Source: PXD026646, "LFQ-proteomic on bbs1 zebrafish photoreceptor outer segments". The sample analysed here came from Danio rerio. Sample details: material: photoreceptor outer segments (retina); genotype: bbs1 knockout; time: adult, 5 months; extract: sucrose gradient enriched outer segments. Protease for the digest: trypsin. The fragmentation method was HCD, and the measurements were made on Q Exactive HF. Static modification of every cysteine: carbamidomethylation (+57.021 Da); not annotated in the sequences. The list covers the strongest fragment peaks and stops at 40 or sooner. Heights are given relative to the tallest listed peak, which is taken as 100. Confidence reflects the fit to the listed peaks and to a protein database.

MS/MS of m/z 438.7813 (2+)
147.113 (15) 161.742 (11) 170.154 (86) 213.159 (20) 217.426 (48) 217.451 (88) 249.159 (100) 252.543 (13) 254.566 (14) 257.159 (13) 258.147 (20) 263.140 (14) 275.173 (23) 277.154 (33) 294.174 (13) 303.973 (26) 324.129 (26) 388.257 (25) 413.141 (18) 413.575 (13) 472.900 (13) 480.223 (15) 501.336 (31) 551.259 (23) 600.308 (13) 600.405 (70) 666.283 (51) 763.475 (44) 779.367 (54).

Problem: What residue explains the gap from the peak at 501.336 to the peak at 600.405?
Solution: The residue matching the gap of 99.069 is valine (V), residue mass 99.068.

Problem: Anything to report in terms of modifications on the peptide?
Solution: No, there is none to report.

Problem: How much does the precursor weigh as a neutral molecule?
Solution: 875.548 Da, calculated as (m/z − 1.00728) × 2.

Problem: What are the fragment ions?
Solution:
y1: 147.113
a2: 249.159
y2-H2O: 257.159
y2-NH3: 258.147
y2: 275.173
b2: 277.154
y3: 388.257
y4: 501.336
y5: 600.405
y6: 763.475

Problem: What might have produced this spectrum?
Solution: IYVLLQK (almost certain)

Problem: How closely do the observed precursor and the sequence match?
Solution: With a calculated m/z of 438.7813, the error comes to 0.0 ppm.

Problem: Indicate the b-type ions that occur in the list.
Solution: b2.

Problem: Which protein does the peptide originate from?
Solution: Dipeptidyl peptidase 3 (dpp3, Q6DI20), residues 59 to 65.